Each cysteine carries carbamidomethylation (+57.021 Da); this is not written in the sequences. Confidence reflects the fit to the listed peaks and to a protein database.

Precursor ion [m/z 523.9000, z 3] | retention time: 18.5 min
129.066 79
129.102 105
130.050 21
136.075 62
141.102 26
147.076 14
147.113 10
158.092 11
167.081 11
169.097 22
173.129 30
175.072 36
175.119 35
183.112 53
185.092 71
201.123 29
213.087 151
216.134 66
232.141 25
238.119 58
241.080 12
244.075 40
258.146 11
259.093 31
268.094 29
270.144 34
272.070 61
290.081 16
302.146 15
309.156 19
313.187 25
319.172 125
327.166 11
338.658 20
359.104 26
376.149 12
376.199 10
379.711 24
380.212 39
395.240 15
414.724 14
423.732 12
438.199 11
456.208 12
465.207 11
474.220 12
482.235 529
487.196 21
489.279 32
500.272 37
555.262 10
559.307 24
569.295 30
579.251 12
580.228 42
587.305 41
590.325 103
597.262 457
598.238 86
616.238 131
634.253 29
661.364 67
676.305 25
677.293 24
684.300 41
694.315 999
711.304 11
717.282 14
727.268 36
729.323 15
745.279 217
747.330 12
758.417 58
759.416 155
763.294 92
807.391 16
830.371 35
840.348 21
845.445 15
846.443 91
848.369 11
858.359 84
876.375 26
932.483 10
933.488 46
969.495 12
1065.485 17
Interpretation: ECSKEELPDYSGR
Confidence: secure
Molecular formula: C64H100N18O26S | Theoretical neutral mass: 1568.6777 Da | Precursor mass error: +0.3 ppm | Bond coverage: 10 of 12 | Species: Sordaria macrospora | Precursor neutral mass: 1568.678 Da | Order taken from the database: E1-C2, S3-K4
Explained peaks:
| m/z | ion |
|---|---|
| 136.075 | Imm-Y |
| 158.092 | y(1)-NH3 |
| 175.119 | y(1) |
| 185.092 | internal PD-CO |
| 213.087 | internal PD |
| 216.134 | internal SK |
| 232.141 | y(2) |
| 241.080 | internal EE-H2O |
| 258.146 | internal KE |
| 259.093 | internal EE |
| 272.070 | b(2)-H2O |
| 290.081 | b(2) |
| 302.146 | y(3)-NH3 |
| 319.172 | y(3) |
| 338.658 | y(6)-H2O++ |
| 359.104 | b(3)-H2O |
| 376.149 | internal PDY |
| 465.207 | y(4)-NH3 |
| 474.220 | internal SKEE |
| 482.235 | y(4) |
| 487.196 | b(4)-H2O |
| 500.272 | internal KEEL |
| 579.251 | y(5)-H2O |
| 597.262 | y(5) |
| 616.238 | b(5)-H2O |
| 634.253 | b(5) |
| 676.305 | y(6)-H2O |
| 677.293 | y(6)-NH3 |
| 694.315 | y(6) |
| 745.279 | b(6)-H2O |
| 763.294 | b(6) |
| 807.391 | y(7) |
| 858.359 | b(7)-H2O |
| 876.375 | b(7) |
| 1065.485 | y(9) |
Another precursor seems to contribute: LSSPATLNSR, charge 2, m/z 523.28; its peaks: b(2) 201.123, y(4) 489.279, y(5) 590.325, y(6) 661.364, y(7) 758.417, y(8) 845.445, y(9) 932.483

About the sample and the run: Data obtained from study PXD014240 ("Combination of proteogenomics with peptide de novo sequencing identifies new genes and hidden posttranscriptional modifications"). Sample source (organism): Sordaria macrospora. Experimental condition: strain: R19027 (wild type); genotype: wild type; genome: PRJNA391581; material: mycelium; time: 7 days; medium: BMM liquid medium; method: trypsin digestion, pH 8. The peptides come from proteins digested with trypsin.